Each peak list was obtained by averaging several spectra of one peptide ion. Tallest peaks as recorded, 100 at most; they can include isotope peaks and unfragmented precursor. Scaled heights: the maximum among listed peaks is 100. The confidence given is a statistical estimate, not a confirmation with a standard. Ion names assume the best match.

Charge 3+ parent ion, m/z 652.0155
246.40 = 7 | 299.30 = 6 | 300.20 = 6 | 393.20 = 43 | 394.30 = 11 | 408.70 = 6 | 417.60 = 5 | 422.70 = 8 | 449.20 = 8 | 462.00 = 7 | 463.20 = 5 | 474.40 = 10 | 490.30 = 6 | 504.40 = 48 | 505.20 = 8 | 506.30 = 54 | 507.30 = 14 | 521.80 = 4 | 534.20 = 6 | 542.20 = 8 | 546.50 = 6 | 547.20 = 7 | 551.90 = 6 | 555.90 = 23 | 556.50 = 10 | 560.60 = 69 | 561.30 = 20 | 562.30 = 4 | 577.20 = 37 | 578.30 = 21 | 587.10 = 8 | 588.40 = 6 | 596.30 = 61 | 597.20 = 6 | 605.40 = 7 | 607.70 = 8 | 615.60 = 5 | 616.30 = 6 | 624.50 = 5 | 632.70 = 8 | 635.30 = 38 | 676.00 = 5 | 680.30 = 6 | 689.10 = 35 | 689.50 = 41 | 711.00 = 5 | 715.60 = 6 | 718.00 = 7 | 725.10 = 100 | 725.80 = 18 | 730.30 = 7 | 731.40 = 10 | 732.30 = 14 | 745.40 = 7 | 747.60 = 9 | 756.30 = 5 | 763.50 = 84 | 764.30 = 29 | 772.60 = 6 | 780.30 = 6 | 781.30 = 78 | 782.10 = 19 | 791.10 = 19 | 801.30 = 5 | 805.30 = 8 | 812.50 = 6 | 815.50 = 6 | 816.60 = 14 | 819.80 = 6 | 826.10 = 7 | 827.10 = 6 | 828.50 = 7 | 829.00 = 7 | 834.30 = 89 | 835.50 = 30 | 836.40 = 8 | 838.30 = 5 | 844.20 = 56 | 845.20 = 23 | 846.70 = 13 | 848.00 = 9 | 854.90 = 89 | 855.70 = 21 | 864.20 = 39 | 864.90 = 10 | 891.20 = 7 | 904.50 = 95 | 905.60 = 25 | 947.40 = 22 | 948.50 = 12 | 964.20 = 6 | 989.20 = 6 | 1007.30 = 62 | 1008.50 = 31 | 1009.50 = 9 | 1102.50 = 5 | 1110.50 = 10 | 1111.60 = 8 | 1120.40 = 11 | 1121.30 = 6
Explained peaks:
393.20	y3
394.30	y3 isotope
422.70	b8 2+
462.00	b4
474.40	y9 2+
504.40	b9 2+
506.30	y4
507.30	y4 isotope
555.90	y10 2+
560.60	b10 2+
577.20	y5 or b5
596.30	b11 2+
689.10	b13 2+ or y13 2+
725.10	b14 2+
763.50	y7
781.30	b15 2+
828.50	y15 2+
834.30	y8
844.20	b8
845.20	b8 isotope
854.90	b16 2+
864.20	y16 2+
904.50	b17 2+
947.40	y9
948.50	y9 isotope
1007.30	b9
1110.50	y10
1111.60	y10 isotope
1120.40	b10
1121.30	b10 isotope
Shortlist:
- VQAYDGPIYIADAALFVK (high, 99%)
Calculated mass: 1953.0248 Da
Share of listed intensity explained: 63%
Bonds covered: 11 of 17
Organism: Escherichia coli

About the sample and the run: Taxonomy: Escherichia coli. The data were collected using CID fragmentation. Fragment m/z values are accurate only to about 0.5.